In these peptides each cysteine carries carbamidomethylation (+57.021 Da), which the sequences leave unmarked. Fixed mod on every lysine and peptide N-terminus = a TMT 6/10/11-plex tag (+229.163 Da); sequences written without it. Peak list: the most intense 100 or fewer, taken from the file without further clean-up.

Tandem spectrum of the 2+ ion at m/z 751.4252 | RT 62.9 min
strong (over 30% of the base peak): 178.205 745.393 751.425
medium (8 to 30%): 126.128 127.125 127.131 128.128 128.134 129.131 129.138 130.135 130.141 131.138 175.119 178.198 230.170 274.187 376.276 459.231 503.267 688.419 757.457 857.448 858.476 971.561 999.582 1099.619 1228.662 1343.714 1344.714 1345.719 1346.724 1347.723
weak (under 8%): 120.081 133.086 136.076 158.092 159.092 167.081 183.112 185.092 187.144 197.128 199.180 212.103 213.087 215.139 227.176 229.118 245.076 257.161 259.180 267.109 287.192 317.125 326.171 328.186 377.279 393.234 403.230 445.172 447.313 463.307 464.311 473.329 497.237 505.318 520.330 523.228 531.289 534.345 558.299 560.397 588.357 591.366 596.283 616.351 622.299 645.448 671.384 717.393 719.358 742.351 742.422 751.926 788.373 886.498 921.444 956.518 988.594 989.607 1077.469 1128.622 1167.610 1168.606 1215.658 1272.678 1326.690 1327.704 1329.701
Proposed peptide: GSELELLQEVR [0.99]
Precursor error: +0.5 ppm
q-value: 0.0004
From protein: E3 ubiquitin-protein ligase TRIM21 (Trim21, Q62191)
Location: 242-252
Neutral mass: 1500.836 Da
Order not fixed by the main ion series: none
Ions assigned:
m/z 126.13: reporter ion
m/z 127.13: reporter ion
m/z 127.13: reporter ion
m/z 128.13: reporter ion
m/z 128.13: reporter ion
m/z 129.13: reporter ion
m/z 129.14: reporter ion
m/z 130.14: reporter ion
m/z 130.14: reporter ion
m/z 131.14: reporter ion
m/z 158.09: y1-NH3
m/z 175.12: y1
m/z 230.17: cleaved tag
m/z 257.16: y2-NH3
m/z 274.19: y2
m/z 287.19: b1
m/z 403.23: y3
m/z 503.27: b3
m/z 531.29: y4
m/z 588.36: a4
m/z 616.35: b4
m/z 717.39: a5
m/z 742.42: precursor-H2O^2
m/z 745.39: b5
m/z 751.43: precursor^2
m/z 751.93: precursor^2 iso1
m/z 757.46: y6
m/z 858.48: b6
m/z 886.50: y7
m/z 971.56: b7
m/z 999.58: y8
m/z 1099.62: b8
m/z 1128.62: y9
m/z 1215.66: y10
m/z 1228.66: b9

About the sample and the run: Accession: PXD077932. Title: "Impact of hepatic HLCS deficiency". Origin (species): Mus musculus. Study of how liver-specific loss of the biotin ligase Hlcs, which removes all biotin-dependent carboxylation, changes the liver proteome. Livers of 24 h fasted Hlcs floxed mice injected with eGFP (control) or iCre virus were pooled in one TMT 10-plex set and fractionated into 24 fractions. Sample conditions: run type: fraction series; material: liver; genotype: Hlcs floxed; time: 24 h fasted; tmt mix: eGFP-injected control and iCre-injected Hlcs liver knockout; fraction: 19. The proteins had been digested by trypsin. Fragmentation was carried out by HCD, with Orbitrap Fusion Lumos as the instrument.